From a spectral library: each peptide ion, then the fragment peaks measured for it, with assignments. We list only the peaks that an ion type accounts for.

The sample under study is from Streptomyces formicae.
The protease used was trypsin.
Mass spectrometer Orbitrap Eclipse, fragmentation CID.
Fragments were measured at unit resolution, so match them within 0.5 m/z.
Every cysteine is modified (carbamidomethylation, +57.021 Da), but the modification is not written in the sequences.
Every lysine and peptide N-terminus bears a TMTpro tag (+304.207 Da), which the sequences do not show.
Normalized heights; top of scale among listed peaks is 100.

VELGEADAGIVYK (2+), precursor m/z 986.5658
404.3 16 b_1
451.3 35 y_1
533.4 23 b_2
614.4 56 y_2
713.5 44 y_3
832.5 25 b_5
883.5 32 y_5
903.7 45 b_6
954.7 100 y_6
1018.5 67 b_7
1069.7 22 y_7
1089.7 23 b_8
1140.7 25 y_8
1146.6 21 b_9
1259.7 43 b_10
1260.7 13 b_10+i
1326.7 37 y_10
1358.8 82 b_11
1439.8 27 y_11
1521.8 34 b_12
1568.8 39 y_12
ID confidence: 0.99

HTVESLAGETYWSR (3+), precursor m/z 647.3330
386.2 19 b_4^2
421.3 10 y_6^2
429.7 31 b_5^2
448.3 12 y_3
486.3 33 b_6^2
512.8 7 b_7-H2O^2
521.8 100 b_7^2
550.3 26 b_8^2
611.3 16 y_4
614.8 28 b_9^2
624.3 5 b_3-H2O
665.4 13 b_10^2
712.4 17 y_5
713.4 6 y_5+i
839.9 7 b_12^2
840.5 7 b_5-H2O
841.4 15 y_6
842.3 5 y_6+i
880.4 7 y_7-H2O
883.5 5 b_13^2
898.4 86 y_7
899.4 32 y_7+i
951.5 6 y_8-H2O
969.5 51 y_8
970.5 21 y_8+i
1169.5 5 y_10
1298.6 7 y_11
ID confidence: 0.99

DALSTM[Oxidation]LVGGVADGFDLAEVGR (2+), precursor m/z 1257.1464
420.3 20 b_1
421.3 7 b_1+i
604.3 14 b_3
644.3 17 y_6
759.5 11 y_7
963.5 100 y_9
1052.6 20 b_7
1053.6 16 b_7+i
1061.5 14 y_10-NH3
1149.5 18 y_11
1151.6 53 b_8
1152.6 36 b_8+i
1208.6 12 b_9
1305.7 11 y_13
1306.7 8 y_13+i
1362.6 67 y_14
1363.7 71 y_14+i
1435.8 7 b_12
1550.8 39 b_13
ID confidence: 0.99

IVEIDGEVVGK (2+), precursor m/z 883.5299
418.2 70 b_1 or y_5^2
451.3 72 y_1
508.4 100 y_2
509.3 39 y_2+i
607.3 37 y_3
646.5 48 b_3
759.6 30 b_4
875.0 73 prec-H2O^2
892.6 67 y_6
1007.6 42 y_7
1060.5 34 b_7
1159.7 31 b_8
1258.8 29 b_9
1315.7 29 b_10
1348.7 31 y_10
ID confidence: 0.98